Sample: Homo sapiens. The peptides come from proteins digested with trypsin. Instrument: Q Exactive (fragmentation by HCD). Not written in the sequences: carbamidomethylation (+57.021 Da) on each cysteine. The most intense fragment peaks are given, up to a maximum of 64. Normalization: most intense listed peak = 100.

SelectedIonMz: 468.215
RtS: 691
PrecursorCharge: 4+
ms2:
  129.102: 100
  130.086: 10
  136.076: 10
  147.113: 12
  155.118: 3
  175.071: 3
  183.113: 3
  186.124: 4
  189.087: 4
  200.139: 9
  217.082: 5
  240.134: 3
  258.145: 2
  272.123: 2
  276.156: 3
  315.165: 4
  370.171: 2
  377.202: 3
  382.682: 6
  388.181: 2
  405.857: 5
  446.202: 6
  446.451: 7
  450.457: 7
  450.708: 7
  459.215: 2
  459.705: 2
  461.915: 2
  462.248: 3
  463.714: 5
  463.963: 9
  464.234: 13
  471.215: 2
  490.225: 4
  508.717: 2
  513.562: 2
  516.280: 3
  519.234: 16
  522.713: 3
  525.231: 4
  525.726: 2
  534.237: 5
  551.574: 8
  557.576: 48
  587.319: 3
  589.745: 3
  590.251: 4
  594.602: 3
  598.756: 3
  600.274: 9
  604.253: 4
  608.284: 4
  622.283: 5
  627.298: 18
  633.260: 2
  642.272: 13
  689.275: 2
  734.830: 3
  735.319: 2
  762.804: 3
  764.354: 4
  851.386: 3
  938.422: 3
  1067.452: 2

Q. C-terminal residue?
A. K = lysine.

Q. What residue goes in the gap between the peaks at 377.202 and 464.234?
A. Measured gap 87.032 versus residue mass 87.032: a match to serine (S).

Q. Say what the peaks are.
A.
y(1)	147.113
y(2)	276.156
y(3)	377.202
y(4)	464.234
y(5)	627.298
y(6)	764.354
y(6)^2	382.682
y(7)	851.386
y(8)	938.422
y(9)^2	534.237
y(10)^2	598.756
y(11)^2	642.272
y(12)^3	471.215
y(13)^2	734.830
y(13)^3	490.225
y(14)^3	519.234
y(15)^3	557.576
y(16)^3	600.274
y(16)^4	450.457
b(2)	200.139
b(3)	315.165
b(5)	459.215
b(6)	587.319
b(12)^2	622.283
y(1)-H2O	129.102
y(1)-NH3	130.086
y(2)-H2O	258.145
y(9)-H2O^2	525.231
y(9)-NH3^2	525.726
y(10)-H2O^2	589.745
b(2)-NH3	183.113
prec-H2O^4	463.714
prec-NH3^4	463.963
SS internal	175.071
GK internal	186.124
ST internal	189.087
SE internal	217.082
KDSG internal	388.181
Imm-Y	136.076
y(16)^4+i	450.708
y(10)-H2O^2+i	590.251

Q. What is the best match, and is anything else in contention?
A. AKDSGKSEESSHYSTEK [0.99]